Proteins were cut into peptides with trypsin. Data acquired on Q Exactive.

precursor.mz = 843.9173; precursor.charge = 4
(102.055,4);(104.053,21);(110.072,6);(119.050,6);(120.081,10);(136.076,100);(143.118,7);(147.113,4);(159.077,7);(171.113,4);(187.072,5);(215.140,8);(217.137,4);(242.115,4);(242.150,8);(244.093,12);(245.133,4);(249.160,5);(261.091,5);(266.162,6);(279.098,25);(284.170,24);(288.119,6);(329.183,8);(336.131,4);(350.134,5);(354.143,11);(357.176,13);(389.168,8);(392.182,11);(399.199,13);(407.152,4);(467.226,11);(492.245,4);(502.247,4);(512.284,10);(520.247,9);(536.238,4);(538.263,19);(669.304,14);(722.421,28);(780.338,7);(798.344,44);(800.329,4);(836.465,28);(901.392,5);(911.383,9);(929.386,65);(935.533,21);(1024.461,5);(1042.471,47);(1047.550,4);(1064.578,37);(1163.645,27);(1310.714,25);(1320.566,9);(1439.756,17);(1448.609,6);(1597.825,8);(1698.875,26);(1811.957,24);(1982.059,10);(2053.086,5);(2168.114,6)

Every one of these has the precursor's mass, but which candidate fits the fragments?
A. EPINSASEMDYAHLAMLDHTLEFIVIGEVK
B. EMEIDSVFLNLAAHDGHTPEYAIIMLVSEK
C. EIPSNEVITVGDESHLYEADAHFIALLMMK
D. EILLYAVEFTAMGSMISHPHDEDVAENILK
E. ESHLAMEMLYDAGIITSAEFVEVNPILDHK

E; ESHLAMEMLYDAGIITSAEFVEVNPILDHK. Totals of matched b and y ions: 1 for A, 2 for B, 1 for C, 1 for D and 26 for E.

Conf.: 99%
Annotated peaks: 136.08 [immonium Y] | 929.39 [b8] | 1042.47 [b9] | 798.34 [b7] | 1064.58 [y9] | 836.47 [y7] | 722.42 [y6] | 1163.65 [y10] | 1698.88 [y15] | 279.10 [internal YD] | 1310.71 [y11] | 284.17 [y2] | 1811.96 [y16] | 104.05 [immonium M] | 935.53 [y8] | 538.26 [b5] | 1439.76 [y12] | 669.30 [b6] | 357.18 [internal DAGI] | 399.20 [y3] | 244.09 [internal DAG] | 467.23 [b4] | 392.18 [internal LYD] | 354.14 [b3] | 120.08 [immonium F] | 1982.06 [y18] | 512.28 [y4] | 911.38 [b8-H2O] | 520.25 [b5-H2O] | 1320.57 [b11] | 215.14 [internal IT] | 1597.83 [y14] | 389.17 [internal TSAE] | 242.15 [internal AGI] | 159.08 [internal SA] | 143.12 [internal GI-CO] | 780.34 [b7-H2O] | 1448.61 [b13] | 2168.11 [y20] | 266.16 [y2-H2O] | 288.12 [internal SAE] | 110.07 [immonium H] | 1024.46 [b9-H2O] | 901.39 [a8] | 2053.09 [y19] | 350.13 [internal YDA] | 187.07 [internal DA] | 261.09 [internal ME] | 245.13 [internal ML] | 217.14 [internal ML-CO] | 1047.55 [y9-NH3] | 147.11 [y1] | 171.11 [internal GI] | 336.13 [b3-H2O] | 102.06 [a1]